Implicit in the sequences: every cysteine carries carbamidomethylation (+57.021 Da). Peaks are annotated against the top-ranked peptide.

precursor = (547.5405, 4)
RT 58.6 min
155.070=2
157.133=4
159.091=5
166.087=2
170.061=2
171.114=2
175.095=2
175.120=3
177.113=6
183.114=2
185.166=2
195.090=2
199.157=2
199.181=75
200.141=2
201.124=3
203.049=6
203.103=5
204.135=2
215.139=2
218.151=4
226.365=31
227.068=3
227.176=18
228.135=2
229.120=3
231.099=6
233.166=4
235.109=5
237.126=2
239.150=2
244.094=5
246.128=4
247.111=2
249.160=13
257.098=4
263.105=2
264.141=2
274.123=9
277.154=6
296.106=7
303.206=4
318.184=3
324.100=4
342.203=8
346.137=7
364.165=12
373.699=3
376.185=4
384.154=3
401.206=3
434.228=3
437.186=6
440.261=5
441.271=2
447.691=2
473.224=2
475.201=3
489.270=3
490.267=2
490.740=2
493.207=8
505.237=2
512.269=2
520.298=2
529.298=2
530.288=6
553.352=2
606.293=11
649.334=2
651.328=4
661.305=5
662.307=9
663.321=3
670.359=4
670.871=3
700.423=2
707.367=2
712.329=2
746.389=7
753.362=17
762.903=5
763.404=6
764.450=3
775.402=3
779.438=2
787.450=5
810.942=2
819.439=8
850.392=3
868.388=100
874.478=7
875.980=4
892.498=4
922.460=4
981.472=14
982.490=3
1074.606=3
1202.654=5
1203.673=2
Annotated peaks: 303.21 = y(3), 440.26 = y(4), 553.35 = y(5), 700.42 = y(6), 787.45 = y(7), 874.48 = y(8), 1074.61 = y(10), 1202.65 = y(12), 670.36 = y(13)²⁺, 762.90 = y(15)²⁺, 819.44 = y(16)²⁺, 875.98 = y(17)²⁺, 274.12 = b(2), 437.19 = b(3), 342.20 = y(6)-NH3²⁺, 810.94 = y(16)-NH3²⁺, 246.13 = a(2), 763.40 = y(15)²⁺ M+1
Proposed peptide: LCYLIGQHGASLSSFLHGVK 90%
Calculated monoisotopic mass: 2186.1306 Da
Share of listed intensity explained: 15%
Bond coverage: 13 of 19
Protein: Alsin (ALS2, Q96Q42)
Location: 745-764
Organism: Homo sapiens
Neutral mass: 2186.133 Da

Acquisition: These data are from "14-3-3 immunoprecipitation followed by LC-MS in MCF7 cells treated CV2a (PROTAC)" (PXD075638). Biological source: Homo sapiens. Recorded for this sample: strain: MCF7; material: cells; extract: pan-14-3-3 immunoprecipitation. Protease for the digest: trypsin. Mass spectrometer Orbitrap Exploris 480, fragmentation HCD.